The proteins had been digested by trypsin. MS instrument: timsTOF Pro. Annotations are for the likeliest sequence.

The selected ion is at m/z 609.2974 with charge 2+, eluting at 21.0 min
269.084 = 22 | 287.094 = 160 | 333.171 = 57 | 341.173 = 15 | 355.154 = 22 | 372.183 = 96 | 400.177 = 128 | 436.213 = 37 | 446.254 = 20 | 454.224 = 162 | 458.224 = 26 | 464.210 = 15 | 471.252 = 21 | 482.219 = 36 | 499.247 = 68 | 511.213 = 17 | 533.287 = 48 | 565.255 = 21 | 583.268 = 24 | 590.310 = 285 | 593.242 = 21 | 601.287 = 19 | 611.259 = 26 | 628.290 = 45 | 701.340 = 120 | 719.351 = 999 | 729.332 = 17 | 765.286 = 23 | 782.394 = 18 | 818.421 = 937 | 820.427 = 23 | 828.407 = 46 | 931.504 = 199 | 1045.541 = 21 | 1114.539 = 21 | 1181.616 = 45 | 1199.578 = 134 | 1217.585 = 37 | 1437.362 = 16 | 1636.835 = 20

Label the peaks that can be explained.
y3 +ADK 333.171 | y4 +I 446.254 | y5 +S 533.287 | y6 +G 590.310 | y7 +E 719.351 | y8 +V 818.421 | y9 +L 931.504 | y10 +N 1045.541 | b3 +DGN 287.094 | b4 +L 400.177 | b5 +V 499.247 | b6 +E 628.290 | y7-18 701.340 | b3-18 269.084 | b5-17 482.219 | b6-17 611.259 | a4 372.183 | a5 471.252 | p 1217.585

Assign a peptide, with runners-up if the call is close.
DGNLVEGSIADK
Est. probability: 0.99